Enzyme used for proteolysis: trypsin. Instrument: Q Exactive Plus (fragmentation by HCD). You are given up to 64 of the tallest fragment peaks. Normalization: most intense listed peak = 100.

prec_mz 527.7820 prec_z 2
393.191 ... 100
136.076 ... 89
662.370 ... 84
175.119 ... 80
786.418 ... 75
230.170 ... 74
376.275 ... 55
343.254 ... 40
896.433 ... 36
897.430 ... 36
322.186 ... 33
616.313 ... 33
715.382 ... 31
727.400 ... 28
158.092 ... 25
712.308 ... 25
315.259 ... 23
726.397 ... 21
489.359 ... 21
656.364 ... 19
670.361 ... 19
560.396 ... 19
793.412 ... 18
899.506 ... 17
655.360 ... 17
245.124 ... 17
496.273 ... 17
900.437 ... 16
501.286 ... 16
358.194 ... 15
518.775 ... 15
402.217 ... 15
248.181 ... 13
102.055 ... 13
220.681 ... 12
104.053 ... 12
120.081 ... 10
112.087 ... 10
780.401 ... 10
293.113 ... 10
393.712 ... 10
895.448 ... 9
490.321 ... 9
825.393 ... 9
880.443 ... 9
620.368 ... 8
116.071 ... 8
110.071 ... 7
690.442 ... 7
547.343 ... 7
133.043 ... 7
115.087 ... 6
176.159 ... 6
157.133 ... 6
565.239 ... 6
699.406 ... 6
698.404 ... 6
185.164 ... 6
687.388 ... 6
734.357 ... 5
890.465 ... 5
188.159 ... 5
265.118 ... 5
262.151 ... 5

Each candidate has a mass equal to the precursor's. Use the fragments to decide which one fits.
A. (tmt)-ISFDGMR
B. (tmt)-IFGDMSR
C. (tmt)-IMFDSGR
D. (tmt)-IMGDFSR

Option B: (tmt)-IFGDMSR. In terms of matched b and y ions, the counts are 4 for A, 11 for B, 4 for C and 6 for D.

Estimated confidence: secure
Identified fragments: 175.119 -> y_1 +R | 262.151 -> y_2 +S | 393.191 -> y_3 +M | 565.239 -> y_5 +GD | 712.308 -> y_6 +F | 343.254 -> b_1 +(tmt)-I | 490.321 -> b_2 +F | 547.343 -> b_3 +G | 662.370 -> b_4 +D | 793.412 -> b_5 +M | 880.443 -> b_6 +S | 158.092 -> y_1-NH3 | 245.124 -> y_2-NH3 | 315.259 -> a_1 | 518.775 -> precursor-H2O++ | 104.053 -> M immonium | 112.087 -> R-NH3 immonium | 120.081 -> F immonium | 230.170 -> cleaved tag
Probably co-isolated: (tmt)-GDVPGAYEAIK(tmt)/3 at m/z 526.64, with 376.275 -> y_1 | 402.217 -> b_2 | 489.359 -> y_2 | 501.286 -> b_3 | 560.396 -> y_3 | 655.360 -> b_5 | 726.397 -> b_6